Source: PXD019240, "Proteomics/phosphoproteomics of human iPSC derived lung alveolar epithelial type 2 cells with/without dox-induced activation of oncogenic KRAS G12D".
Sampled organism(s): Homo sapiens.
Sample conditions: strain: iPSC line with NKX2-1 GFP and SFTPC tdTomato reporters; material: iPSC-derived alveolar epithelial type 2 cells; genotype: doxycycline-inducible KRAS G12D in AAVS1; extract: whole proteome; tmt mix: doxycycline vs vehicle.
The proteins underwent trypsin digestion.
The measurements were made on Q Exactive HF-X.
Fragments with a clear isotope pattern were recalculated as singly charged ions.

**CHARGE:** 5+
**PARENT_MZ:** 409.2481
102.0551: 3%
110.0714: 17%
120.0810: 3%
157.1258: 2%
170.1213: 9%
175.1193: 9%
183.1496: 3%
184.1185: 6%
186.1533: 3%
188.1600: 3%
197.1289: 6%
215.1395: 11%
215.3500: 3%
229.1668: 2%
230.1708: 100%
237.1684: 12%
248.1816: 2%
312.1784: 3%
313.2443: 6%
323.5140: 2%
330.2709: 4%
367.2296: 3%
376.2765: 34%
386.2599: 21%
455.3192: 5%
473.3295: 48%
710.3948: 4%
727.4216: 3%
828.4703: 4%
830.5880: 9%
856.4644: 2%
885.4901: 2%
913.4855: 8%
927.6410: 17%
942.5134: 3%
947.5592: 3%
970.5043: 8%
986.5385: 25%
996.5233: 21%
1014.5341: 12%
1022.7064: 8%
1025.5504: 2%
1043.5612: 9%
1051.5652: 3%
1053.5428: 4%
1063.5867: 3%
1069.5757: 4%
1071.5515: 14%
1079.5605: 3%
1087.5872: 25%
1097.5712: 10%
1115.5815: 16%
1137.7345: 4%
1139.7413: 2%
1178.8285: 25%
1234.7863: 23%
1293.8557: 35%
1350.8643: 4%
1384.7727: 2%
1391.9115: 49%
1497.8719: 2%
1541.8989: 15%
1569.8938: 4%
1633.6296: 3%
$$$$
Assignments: 102.0551 is immonium E; 110.0714 is immonium H; 120.0810 is immonium F; 184.1185 is b1 2+; 230.1708 is intact tag; 237.1684 is y2 2+; 367.2296 is b1; 376.2765 is y1; 455.3192 is y2-H2O; 473.3295 is y2; 710.3948 is b4-NH3; 727.4216 is b4; 828.4703 is a5; 830.5880 is y3; 856.4644 is b5; 885.4901 is a6; 913.4855 is b6; 927.6410 is y4; 986.5385 is a7; 996.5233 is b7-H2O; 1014.5341 is b7; 1087.5872 is a8; 1097.5712 is b8-H2O; 1115.5815 is b8; 1541.8989 is a10; 1569.8938 is b10
Match: (+229.16)-HGFREGTTPK(+229.16)PK(+229.16)
How sure: high, 99%
Close rivals: none
Error: -0.0 ppm; Intensity explained: 57%; Cleavages seen: 9 of 11; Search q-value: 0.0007; Protein: Large ribosomal subunit protein eL37 (RPL37, P61927); Protein positions: 76-87; Species: Homo sapiens